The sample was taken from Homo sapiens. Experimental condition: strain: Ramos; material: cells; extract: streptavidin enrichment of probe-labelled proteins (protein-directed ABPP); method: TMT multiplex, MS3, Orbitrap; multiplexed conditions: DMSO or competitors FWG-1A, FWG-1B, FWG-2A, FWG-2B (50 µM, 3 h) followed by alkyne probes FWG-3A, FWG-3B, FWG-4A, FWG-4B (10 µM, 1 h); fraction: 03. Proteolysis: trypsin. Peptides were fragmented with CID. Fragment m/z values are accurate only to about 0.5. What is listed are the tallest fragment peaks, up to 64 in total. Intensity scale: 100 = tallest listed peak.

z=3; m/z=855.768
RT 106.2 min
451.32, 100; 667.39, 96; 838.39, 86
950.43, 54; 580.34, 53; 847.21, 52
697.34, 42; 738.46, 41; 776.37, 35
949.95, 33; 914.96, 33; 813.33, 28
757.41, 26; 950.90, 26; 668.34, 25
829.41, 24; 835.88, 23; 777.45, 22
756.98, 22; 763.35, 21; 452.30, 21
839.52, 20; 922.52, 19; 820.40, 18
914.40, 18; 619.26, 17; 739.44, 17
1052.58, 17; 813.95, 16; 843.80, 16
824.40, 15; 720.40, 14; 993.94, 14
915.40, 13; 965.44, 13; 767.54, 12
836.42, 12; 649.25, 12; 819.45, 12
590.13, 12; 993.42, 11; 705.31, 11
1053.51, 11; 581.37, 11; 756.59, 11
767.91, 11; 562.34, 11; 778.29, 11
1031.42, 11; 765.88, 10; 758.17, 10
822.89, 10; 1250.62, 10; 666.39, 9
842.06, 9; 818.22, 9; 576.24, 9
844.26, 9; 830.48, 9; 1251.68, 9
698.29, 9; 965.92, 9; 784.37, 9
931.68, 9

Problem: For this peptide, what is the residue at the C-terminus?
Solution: Lysine (K)

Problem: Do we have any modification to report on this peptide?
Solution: Yes, it carries oxidation on M1 and a TMTpro tag on K21.

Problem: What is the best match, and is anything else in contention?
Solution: M[+15.9949]EEVAEAAPQELDTIALASEK[+304.2071]
Est. probability: 0.99

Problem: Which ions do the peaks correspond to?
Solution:
* 451.32 = y1
* 452.30 = y1 isotope
* 562.34 = y2-H2O
* 576.24 = b5
* 580.34 = y2
* 581.37 = y2 isotope
* 667.39 = y3
* 668.34 = y3 isotope
* 705.31 = b6
* 720.40 = y4-H2O
* 738.46 = y4
* 739.44 = y4 isotope
* 756.98 = b14-H2O++
* 765.88 = b14++
* 776.37 = b7
* 777.45 = b7 isotope
* 847.21 = b8
* 914.40 = b17++
* 922.52 = y6
* 950.43 = b18++
* 993.94 = b19++
* 1251.68 = y9

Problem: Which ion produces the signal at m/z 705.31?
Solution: m/z 705.31, ion b6, the first 6 residues (MEEVAE), charge 1+.

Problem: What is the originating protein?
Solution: Pseudouridylate synthase RPUSD2 (RPUSD2, Q8IZ73), residues 464 to 484.